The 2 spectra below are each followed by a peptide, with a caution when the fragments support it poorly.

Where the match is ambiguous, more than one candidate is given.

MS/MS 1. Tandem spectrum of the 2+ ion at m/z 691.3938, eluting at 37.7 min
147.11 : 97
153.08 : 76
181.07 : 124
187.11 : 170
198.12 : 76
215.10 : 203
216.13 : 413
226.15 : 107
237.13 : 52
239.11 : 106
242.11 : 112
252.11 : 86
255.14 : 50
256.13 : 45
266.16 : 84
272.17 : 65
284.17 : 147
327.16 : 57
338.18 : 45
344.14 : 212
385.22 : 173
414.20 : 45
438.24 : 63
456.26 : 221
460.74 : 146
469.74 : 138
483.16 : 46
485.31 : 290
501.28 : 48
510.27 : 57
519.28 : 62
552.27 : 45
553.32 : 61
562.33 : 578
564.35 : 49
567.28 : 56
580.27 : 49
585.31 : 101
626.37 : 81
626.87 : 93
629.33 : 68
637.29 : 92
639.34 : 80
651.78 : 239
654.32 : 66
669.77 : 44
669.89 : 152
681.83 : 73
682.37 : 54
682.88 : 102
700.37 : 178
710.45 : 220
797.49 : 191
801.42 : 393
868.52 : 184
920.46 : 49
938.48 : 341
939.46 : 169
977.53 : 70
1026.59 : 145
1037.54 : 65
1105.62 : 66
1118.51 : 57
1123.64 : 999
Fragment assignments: 147.11 y1 +K | 485.31 y5 | 710.45 y7 +PK | 797.49 y8 +S | 868.52 y9 +A | 1026.59 y11 +SA | 1123.64 y12 +P | 562.33 y12++ | 626.37 y13++ +K | 1105.62 y12-H2O | 553.32 y12-H2O++ | 242.11 b2-NH3 | 338.18 b3-H2O | 567.28 b6-H2O | 654.32 b7-H2O | 682.88 parent-NH3++ | 256.13 int(PSA) | 327.16 int(PSAA) | 414.20 int(PSAAS) | 564.35 int(PKPGAL) | 626.87 y13++ 13C
Proposed peptides: {"[Carbamyl]-SKPSAASPKPGALK": "moderate"}

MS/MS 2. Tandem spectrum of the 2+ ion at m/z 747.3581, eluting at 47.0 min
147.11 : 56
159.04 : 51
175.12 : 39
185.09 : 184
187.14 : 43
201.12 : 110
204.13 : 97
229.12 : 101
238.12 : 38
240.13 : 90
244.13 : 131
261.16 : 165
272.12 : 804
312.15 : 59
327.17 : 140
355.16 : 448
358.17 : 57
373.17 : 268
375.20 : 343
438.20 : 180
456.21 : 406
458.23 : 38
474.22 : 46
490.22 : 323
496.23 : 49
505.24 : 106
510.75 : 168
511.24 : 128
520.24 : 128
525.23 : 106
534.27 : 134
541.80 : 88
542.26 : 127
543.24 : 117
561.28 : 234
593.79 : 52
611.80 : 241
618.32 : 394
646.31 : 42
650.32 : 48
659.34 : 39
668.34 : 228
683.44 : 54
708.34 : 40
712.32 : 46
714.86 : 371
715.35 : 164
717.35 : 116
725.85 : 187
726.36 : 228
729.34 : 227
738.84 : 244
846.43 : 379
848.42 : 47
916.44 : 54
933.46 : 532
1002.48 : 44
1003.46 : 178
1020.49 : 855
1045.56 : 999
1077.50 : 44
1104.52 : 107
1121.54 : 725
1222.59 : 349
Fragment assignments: 147.11 y1 +K | 204.13 y2 +G | 261.16 y3 +G | 375.20 y4 +N | 490.22 y5 +D | 618.32 y6 +K | 846.43 y8 +VE | 933.46 y9 +S | 1020.49 y10 +S | 510.75 y10++ | 1121.54 y11 +T | 561.28 y11++ | 1222.59 y12 +T | 611.80 y12++ | 668.34 y13++ +L | 159.04 b1 +[Carbamyl]-D | 272.12 b2 +L | 373.17 b3 +T | 474.22 b4 +T | 358.17 y4-NH3 | 916.44 y9-NH3 | 458.23 y9-H2O++ | 1002.48 y10-H2O | 1003.46 y10-NH3 | 1104.52 y11-NH3 | 355.16 b3-H2O | 456.21 b4-H2O | 543.24 b5-H2O | 729.34 b7-H2O | 244.13 a2 | 738.84 parent-NH3++ | 201.12 int(VE-CO) | 229.12 int(VE)
Proposed peptides: {"[Carbamyl]-DLTTSSVEKDNGGK": "strong"}

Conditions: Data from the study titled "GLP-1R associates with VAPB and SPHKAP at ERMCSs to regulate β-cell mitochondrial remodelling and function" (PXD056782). Sample from Rattus norvegicus. The study asks how the activated GLP-1 receptor in pancreatic beta cells links to mitochondrial remodelling. Anti-FLAG co-immunoprecipitates from rat INS-1 832/3 cells stably expressing SNAP/FLAG-tagged human GLP-1R were analysed by label-free LC-MS/MS to define receptor interactors under vehicle versus brief agonist stimulation. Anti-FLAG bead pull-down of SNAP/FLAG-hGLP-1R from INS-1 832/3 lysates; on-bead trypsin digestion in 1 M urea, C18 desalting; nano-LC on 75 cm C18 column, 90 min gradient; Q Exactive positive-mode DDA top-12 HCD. The proteins underwent trypsin digestion. Peptides were fragmented with HCD and the spectra were recorded on Q Exactive.